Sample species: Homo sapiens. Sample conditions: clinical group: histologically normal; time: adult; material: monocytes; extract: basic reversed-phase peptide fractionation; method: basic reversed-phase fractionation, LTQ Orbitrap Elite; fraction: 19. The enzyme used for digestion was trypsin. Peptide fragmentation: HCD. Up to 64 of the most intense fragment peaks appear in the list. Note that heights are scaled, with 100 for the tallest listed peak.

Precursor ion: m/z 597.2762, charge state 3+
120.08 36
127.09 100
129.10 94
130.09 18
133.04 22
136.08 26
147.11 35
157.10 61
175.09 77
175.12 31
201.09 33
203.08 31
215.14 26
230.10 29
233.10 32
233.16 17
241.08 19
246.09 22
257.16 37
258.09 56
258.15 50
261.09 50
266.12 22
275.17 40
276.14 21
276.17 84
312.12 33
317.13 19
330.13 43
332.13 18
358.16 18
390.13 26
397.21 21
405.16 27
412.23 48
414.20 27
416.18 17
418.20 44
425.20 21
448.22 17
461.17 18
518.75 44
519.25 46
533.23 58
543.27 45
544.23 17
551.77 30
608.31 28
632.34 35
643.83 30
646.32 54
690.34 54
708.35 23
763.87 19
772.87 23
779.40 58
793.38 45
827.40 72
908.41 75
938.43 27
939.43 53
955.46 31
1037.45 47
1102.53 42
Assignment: (+43.01)-AMEEALFQHFMHQK - secure, 99%
Modifications: carbamylation on the N-terminus | Molecular formula: C79H116N22O22S2 | Monoisotopic mass: 1788.8076 Da | Mass error: -0.5 ppm | Bonds covered: 12 of 13 | Source protein: Sp110 nuclear body protein (SP110, Q9HB58) | Protein positions: 7-20 | Species: Homo sapiens | Observed mass: 1788.807 Da | Residues the ladder does not order: A1-M2
Explained peaks:
120.08,imm(F)
129.10,y1-H2O+
130.09,y1-NH3+
147.11,y1+
246.09,b2+
257.16,y2-H2O+
258.15,y2-NH3+
275.17,y2+
312.12,int EEA-H2O
330.13,int EEA
390.13,int MEE
412.23,y3+
414.20,y6++
416.18,int HFM
461.17,int MEEA
543.27,y4+
544.23,int QHFM
551.77,y8++
608.31,y9++
643.83,y10++
690.34,y5+
708.35,y11++
763.87,y12-H2O++
772.87,y12++
827.40,y6+
938.43,y7-NH3+
955.46,y7+
1102.53,y8+